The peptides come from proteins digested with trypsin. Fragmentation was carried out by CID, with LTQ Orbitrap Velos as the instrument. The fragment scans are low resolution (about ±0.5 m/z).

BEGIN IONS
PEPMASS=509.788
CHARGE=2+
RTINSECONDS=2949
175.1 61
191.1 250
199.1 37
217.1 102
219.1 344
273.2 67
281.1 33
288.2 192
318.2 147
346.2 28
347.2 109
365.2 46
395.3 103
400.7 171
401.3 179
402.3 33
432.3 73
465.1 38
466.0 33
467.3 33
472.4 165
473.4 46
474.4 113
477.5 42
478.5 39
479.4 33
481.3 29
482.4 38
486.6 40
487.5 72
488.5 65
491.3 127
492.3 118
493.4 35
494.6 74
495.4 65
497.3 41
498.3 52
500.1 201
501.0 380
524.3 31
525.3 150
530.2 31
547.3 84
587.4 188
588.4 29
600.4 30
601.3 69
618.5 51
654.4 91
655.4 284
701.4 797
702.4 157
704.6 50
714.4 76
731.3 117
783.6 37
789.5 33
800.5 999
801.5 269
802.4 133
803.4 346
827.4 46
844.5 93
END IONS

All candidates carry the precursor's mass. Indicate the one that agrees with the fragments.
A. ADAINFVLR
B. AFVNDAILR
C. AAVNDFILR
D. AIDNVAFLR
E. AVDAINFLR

The answer is B. b and y ions with a match: 5 for A, 16 for B, 7 for C, 5 for D and 5 for E.

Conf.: confident, 99%
Ion assignments: y1 at 175.1; a2 at 191.1; b2 at 219.1; y2 at 288.2; b3 at 318.2; y7^2 at 400.7; y3 at 401.3; y3 isotope at 402.3; b4 at 432.3; y4 at 472.4; y4 isotope at 473.4; y8^2 at 474.4; precursor-18^2 at 501.0; b5-17 at 530.2; b5 at 547.3; y5 at 587.4; y5 isotope at 588.4; b6-17 at 601.3; b6 at 618.5; y6 at 701.4; y6 isotope at 702.4; b7-17 at 714.4; b7 at 731.3; y7-17 at 783.6; y7 at 800.5; y7 isotope at 801.5; b8-17 at 827.4; b8 at 844.5